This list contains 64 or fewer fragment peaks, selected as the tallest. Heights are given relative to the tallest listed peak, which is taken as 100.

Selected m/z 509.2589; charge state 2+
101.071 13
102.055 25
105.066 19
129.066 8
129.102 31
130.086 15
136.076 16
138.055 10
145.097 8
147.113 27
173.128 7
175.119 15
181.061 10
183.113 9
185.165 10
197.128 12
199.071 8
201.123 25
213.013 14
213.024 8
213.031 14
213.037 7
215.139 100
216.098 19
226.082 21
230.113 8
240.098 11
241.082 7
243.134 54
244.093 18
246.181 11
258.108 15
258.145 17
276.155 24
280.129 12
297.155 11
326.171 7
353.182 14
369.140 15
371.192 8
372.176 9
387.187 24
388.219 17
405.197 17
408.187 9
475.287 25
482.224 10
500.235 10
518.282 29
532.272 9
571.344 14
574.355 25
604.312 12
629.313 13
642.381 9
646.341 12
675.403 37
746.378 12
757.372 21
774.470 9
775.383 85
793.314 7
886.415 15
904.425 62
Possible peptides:
#1 LEEQLEEK, very high, 99%
PTMs: none | Calculated monoisotopic mass: 1016.5026 Da | Intensity explained: 57% | Neutral mass: 1016.503 Da
Fragment ions:
| m/z | ion |
|---|---|
| 147.113 | y1 |
| 276.155 | y2 |
| 405.197 | y3 |
| 518.282 | y4 |
| 646.341 | y5 |
| 775.383 | y6 |
| 904.425 | y7 |
| 243.134 | b2 |
| 372.176 | b3 |
| 500.235 | b4 |
| 129.102 | y1-H2O |
| 130.086 | y1-NH3 |
| 258.145 | y2-H2O |
| 387.187 | y3-H2O |
| 629.313 | y5-NH3 |
| 757.372 | y6-H2O |
| 886.415 | y7-H2O |
| 482.224 | b4-H2O |
| 215.139 | a2 |
| 230.113 | int(EQ-CO) |
| 240.098 | int(EQ-H2O) |
| 258.108 | int(EQ) |
| 353.182 | int(EQL-H2O) |
| 371.192 | int(EQL) |
| 101.071 | imm Q |
| 102.055 | imm E |

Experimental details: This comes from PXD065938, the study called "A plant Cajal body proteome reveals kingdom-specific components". This sample is of Nicotiana benthamiana origin. The sample: material: leaf; extract: streptavidin-enriched biotinylated proteins; treatment: biotin labelling; method: Q Exactive HF, top7; pooled peak list. Enzyme: trypsin. Charge deconvolution was applied to those fragments whose charge was readable.